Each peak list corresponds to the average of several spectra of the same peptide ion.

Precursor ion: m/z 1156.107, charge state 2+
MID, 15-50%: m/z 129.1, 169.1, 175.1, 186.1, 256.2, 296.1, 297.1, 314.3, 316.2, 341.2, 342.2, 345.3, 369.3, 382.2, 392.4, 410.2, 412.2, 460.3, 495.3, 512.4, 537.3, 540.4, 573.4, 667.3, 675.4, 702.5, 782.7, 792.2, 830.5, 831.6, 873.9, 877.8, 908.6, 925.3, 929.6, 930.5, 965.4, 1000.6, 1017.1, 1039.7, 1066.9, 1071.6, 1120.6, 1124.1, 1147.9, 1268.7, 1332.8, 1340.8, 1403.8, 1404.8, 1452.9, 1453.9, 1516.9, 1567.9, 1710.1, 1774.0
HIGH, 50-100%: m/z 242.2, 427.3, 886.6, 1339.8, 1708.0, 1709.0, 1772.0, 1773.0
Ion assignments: 1772.0 -> y17, 1773.0 -> y17 iso1, 427.3 -> b4, 886.6 -> y17++, 242.2 -> b2, 175.1 -> y1, 1403.8 -> y13, 573.4 -> y5, 929.6 -> y8, 345.3 -> y3, 1404.8 -> y13 iso1, 1071.6 -> y10, 830.5 -> y7, 540.4 -> b5, 1000.6 -> y9, 702.5 -> y6 or y13++, 410.2 -> b4-NH3, 667.3 -> y12++, 1516.9 -> y14, 1332.8 -> y12, 908.6 -> b9, 460.3 -> y4, 1147.9 -> precursor-NH3++, 930.5 -> y8 iso1
ID: LQGQLPSAIANM(ox)AAVQELDVAR, near certain, 99%
Backbone bonds with an ion: 14 of 21
Residues the ladder does not order: L1-Q2, G3-Q4, P6-A8, N11-M12, Q16-E17, V20-A21

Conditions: Sample origin: Zea mays. Fragmentation used: HCD. MS2 resolution: low (0.5 m/z tolerance).